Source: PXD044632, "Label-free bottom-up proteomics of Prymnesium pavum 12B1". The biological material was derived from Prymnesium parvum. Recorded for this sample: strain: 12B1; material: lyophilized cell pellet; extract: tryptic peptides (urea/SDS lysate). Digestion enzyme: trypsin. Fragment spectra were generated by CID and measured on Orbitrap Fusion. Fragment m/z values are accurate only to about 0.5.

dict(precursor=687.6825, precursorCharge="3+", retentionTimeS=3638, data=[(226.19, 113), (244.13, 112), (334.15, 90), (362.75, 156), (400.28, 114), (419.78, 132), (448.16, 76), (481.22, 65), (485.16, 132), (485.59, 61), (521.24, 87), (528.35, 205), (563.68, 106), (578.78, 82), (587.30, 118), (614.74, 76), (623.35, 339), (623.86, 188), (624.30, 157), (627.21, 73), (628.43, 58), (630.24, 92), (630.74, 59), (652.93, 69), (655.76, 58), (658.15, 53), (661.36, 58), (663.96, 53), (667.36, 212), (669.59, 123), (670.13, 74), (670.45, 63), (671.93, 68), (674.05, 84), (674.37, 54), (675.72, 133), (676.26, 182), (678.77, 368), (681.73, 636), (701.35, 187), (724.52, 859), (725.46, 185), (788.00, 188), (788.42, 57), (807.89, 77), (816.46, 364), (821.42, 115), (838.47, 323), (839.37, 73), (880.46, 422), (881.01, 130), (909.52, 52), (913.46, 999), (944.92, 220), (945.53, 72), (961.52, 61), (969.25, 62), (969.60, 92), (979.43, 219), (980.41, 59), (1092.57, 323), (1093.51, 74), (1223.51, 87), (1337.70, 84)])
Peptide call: ATEGKDVDYLMNPVQRPK (99%)
Formula: C89H145N25O29S
Bond coverage: 12 of 17
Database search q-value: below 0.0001
Species: Prymnesium parvum
Order not shown by the fragments: A1-T2, G4-K5, D6-V7, P13-V14, P17-K18
Interpreted peaks:
400.28	y3
528.35	y4
724.52	y6
362.75	y6^2
838.47	y7
419.78	y7^2
969.60	y8
623.35	y10^2
788.00	y13^2
880.46	y15^2
587.30	y15^3
944.92	y16^2
701.35	b7
816.46	b8
979.43	b9
1092.57	b10
1223.51	b11
1337.70	b12
669.59	b12^2
909.52	b16^2
226.19	y2-H2O
821.42	y7-NH3
671.93	y11-H2O^2
961.52	b9-H2O
244.13	y2 or b5^2
681.73	prec-H2O^3
725.46	y6+i
839.37	y7+i
980.41	b9+i
1093.51	b10+i